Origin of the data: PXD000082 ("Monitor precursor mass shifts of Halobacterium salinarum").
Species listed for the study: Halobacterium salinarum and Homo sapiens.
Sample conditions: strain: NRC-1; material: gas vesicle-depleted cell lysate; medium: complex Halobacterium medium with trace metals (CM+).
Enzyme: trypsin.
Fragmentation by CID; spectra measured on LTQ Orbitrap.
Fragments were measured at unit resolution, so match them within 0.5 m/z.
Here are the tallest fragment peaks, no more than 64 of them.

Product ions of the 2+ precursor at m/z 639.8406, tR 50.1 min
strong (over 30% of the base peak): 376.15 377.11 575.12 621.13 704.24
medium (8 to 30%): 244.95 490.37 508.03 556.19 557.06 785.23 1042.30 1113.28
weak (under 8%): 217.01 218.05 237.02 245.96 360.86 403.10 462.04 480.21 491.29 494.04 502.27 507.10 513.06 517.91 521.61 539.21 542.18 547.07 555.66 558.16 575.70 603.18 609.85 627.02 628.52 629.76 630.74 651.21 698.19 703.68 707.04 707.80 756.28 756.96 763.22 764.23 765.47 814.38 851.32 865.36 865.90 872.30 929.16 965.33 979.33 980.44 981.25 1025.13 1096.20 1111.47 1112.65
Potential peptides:
  AIENFPISGIAF (0.99)
Modified residues: none
Chemical formula: C61H91N13O17
Theoretical neutral mass: 1277.6656 Da
Precursor error: +0.8 ppm
Intensity explained: 48%
Bonds covered: 7 of 11
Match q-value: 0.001
From protein: Fumarate hydratase class II (fumC, Q9HQ29)
Species: Halobacterium salinarum
Precursor neutral mass: 1277.667 Da
Termini: one end was not made by the enzyme
Interpreted peaks:
- 237.02: y2
- 494.04: y5
- 547.07: a5
- 557.06: b5-H2O
- 575.12: b5
- 704.24: y7
- 785.23: b7
- 851.32: y8
- 872.30: b8
- 965.33: y9
- 1042.30: b10
- 1113.28: b11